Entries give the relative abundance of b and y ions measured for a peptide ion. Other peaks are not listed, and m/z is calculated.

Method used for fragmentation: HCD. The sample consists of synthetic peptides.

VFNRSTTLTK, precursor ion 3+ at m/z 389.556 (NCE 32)
147.113   0.885 y1
247.144   0.050 b2
248.160   0.777 y2
259.148   0.008 b4++
403.740   0.029 y7++
460.762   0.442 y8++
462.292   0.058 y4
517.288   0.038 b4
534.296   1.000 y9++
563.340   0.022 y5
650.372   0.049 y6
705.368   0.017 b6
806.416   0.032 b7
920.516   0.016 y8

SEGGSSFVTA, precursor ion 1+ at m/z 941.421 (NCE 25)
191.103   0.072 y2
217.082   0.035 b2
274.103   0.032 b3
290.171   0.046 y3
331.125   0.089 b4
418.157   0.187 b5
437.239   0.081 y4
505.189   0.130 b6
524.271   0.077 y5
611.304   0.029 y6
652.257   0.613 b7
668.325   0.024 y7
725.346   0.143 y8
751.326   1.000 b8
852.373   0.402 b9

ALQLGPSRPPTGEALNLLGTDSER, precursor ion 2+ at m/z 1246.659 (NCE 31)
175.119   0.454 y1
185.128   0.046 b2
304.162   0.036 y2
313.187   0.183 b3
391.194   1.000 y3
483.293   0.057 b5
506.221   0.063 y4
607.268   0.026 y5
664.290   0.133 y6
777.374   0.062 y7
823.478   0.366 b8
858.476   0.037 b17++
890.458   0.064 y8
913.474   0.023 y17++
1004.501   0.040 y9
1005.516   0.058 y19++
1034.027   0.047 y20++
1117.585   0.029 y10
1154.598   0.030 y22++
1188.622   0.132 y11
1211.140   0.021 y23++
1304.696   0.113 b13
1374.686   0.043 y13
1375.733   0.031 b14
1488.817   0.030 b15
1669.839   0.265 y16
1829.028   0.041 b18

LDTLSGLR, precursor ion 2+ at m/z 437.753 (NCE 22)
175.119   0.026 y1
229.118   0.541 b2
273.174   0.006 y5++
288.203   0.012 y2
323.698   0.092 y6++
330.166   0.224 b3
345.224   0.167 y3
381.211   0.012 y7++
432.257   0.786 y4
443.250   0.033 b4
530.282   0.022 b5
545.341   0.306 y5
646.388   1.000 y6
761.415   0.404 y7

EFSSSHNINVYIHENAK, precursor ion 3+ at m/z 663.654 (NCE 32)
147.113   0.121 y1
218.150   0.065 y2
277.118   0.149 b2
299.651   0.286 y5++
332.193   0.221 y3
356.193   0.115 y6++
364.150   0.022 b3
437.725   0.166 y7++
461.235   0.339 y4
487.259   0.052 y8++
508.725   0.064 b9++
544.280   0.059 y9++
558.259   0.047 b10++
598.294   1.000 y5
600.822   0.021 y10++
657.844   0.036 y11++
675.273   0.033 b6
696.333   0.008 b12++
711.378   0.614 y6
726.373   0.175 y12++
764.863   0.012 b13++
769.889   0.104 y13++
789.316   0.080 b7
813.405   0.081 y14++
829.384   0.018 b14++
856.921   0.356 y15++
874.442   0.603 y7
886.405   0.042 b15++
902.400   0.083 b8
921.924   0.018 b16++
930.455   0.042 y16++
973.510   0.131 y8
1016.443   0.154 b9
1087.553   0.208 y9
1115.512   0.165 b10
1200.637   0.060 y10
1278.575   0.049 b11
1314.680   0.068 y11
1391.659   0.014 b12

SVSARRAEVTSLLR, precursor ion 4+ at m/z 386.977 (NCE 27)
144.605   0.016 y2++
175.119   0.820 y1
187.108   0.093 b2
201.147   0.057 y3++
274.140   0.021 b3
286.491   0.047 b8+++
288.203   1.000 y2
353.196   0.036 b10+++
382.207   0.581 b11+++
401.287   0.424 y3
429.233   0.535 b8++
453.600   0.952 y12+++
478.767   0.383 b9++
486.623   0.192 y13+++
488.319   0.472 y4
529.291   0.304 b10++
572.807   0.468 b11++
589.367   0.079 y5
629.349   0.028 b12++

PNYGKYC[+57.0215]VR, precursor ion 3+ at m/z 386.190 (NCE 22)
175.119   0.113 y1
212.103   0.188 b2
274.187   0.031 y2
299.144   0.048 y4++
362.177   0.053 b6++
363.192   0.089 y5++
391.703   0.190 y6++
434.218   0.123 y3
473.234   0.694 y7++
530.256   1.000 y8++
597.281   0.264 y4
782.398   0.150 y6

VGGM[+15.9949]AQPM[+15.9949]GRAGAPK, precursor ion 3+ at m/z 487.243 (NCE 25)
147.113   0.006 y1
157.097   0.097 b2
214.119   0.051 b3
244.166   0.050 y2
300.185   0.001 y6++
315.203   0.002 y3
328.696   0.010 y7++
361.154   0.063 b4
372.224   0.002 y4
402.213   0.008 y8++
432.191   0.023 b5
443.261   0.001 y5
450.740   0.467 y9++
509.234   0.002 b10++
514.769   0.101 y10++
544.752   0.002 b11++
550.287   0.364 y11++
560.250   0.049 b6
573.263   0.007 b12++
608.782   0.064 b13++
623.805   0.083 y12++
652.316   0.316 y13++
656.384   0.005 y7
657.302   0.015 b7
657.308   0.015 b14++
680.827   1.000 y14++
804.338   0.001 b8
900.472   0.046 y9

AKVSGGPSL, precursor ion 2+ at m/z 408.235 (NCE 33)
132.102   0.816 y1
200.139   0.392 b2
219.134   0.248 y2
250.645   0.014 b6++
299.171   0.025 b7++
299.208   0.189 b3
316.187   0.357 y3
342.687   0.015 b8++
373.208   0.080 y4
386.240   0.099 b4
430.230   0.055 y5
443.261   0.054 b5
500.283   1.000 b6
517.262   0.053 y6
597.336   0.038 b7
616.330   0.028 y7
684.367   0.217 b8
744.425   0.052 y8

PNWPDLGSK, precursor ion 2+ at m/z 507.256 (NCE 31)
147.113   0.254 y1
212.103   0.999 b2
234.145   0.073 y2
291.166   0.123 y3
308.669   0.055 y6++
398.182   0.240 b3
404.250   0.386 y4
519.277   0.114 y5
610.262   0.054 b5
616.330   1.000 y6
802.409   0.614 y7
867.400   0.077 b8
916.452   0.372 y8

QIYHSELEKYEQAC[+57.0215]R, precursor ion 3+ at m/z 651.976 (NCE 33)
175.119   0.117 y1
242.150   0.143 b2
335.150   0.090 y2
405.213   0.033 b3
406.187   0.216 y3
413.679   0.020 y6++
477.727   0.200 y7++
534.245   0.473 y4
542.248   0.068 y8++
598.790   0.080 y9++
629.304   0.052 b5
663.288   0.791 y5
706.827   0.389 y11++
758.347   0.061 b6
775.357   0.323 y12++
826.351   1.000 y6
856.888   0.467 y13++
871.431   0.055 b7
913.431   0.048 y14++
954.446   0.277 y7
1000.473   0.085 b8
1083.489   0.126 y8
1196.573   0.068 y9
1325.615   0.062 y10
1412.647   0.168 y11